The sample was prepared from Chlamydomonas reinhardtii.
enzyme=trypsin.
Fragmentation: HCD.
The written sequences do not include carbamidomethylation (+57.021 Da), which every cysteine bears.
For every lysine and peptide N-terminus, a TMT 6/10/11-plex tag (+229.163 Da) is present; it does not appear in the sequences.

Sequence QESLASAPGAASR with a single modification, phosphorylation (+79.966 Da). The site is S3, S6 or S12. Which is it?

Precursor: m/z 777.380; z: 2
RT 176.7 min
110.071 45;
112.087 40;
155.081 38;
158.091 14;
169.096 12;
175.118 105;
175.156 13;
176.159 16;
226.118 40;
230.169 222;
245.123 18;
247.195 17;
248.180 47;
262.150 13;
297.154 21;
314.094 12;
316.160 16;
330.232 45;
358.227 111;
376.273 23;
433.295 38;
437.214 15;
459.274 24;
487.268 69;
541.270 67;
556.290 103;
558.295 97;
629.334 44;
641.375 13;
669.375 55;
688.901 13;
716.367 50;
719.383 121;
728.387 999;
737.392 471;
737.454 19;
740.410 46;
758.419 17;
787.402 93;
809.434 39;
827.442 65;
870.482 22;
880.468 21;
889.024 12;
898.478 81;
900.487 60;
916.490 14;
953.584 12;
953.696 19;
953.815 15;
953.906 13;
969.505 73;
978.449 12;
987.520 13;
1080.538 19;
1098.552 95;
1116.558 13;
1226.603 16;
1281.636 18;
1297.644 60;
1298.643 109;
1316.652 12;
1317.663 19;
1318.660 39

y8 at 716.367, y9 at 787.402 and y10 at 900.487 can be explained by S3 but not by S6. Ion(s) y6 at 558.295, y9 at 787.402 and y10 at 900.487: match for S3, no match for S12. site: S3 | peptide: QES[Phospho]LASAPGAASR.

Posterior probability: 99%
Fragment assignments:
- y1, 175.118
- y2, 262.150
- y6, 558.295
- y7, 629.334
- y8, 716.367
- y9, 787.402
- y10, 900.487
- b1, 358.227
- b2, 487.268
- y1-NH3, 158.091
- y2-NH3, 245.123
- y3-NH3, 316.160
- y6-NH3, 541.270
- y11-H3PO4, 969.505
- y12-H3PO4, 1098.552
- b3-H3PO4, 556.290
- b4-H3PO4, 669.375
- b5-H3PO4, 740.410
- b6-H3PO4, 827.442
- b7-H3PO4, 898.478
- b7-H2O, 978.449
- a1, 330.232
- a2, 459.274
- prec-H3PO4++, 728.387
- PG internal, 155.081
- AP internal, 169.096
- APG internal, 226.118
- APGA internal, 297.154
- immonium R-NH3, 112.087
- intact tag, 230.169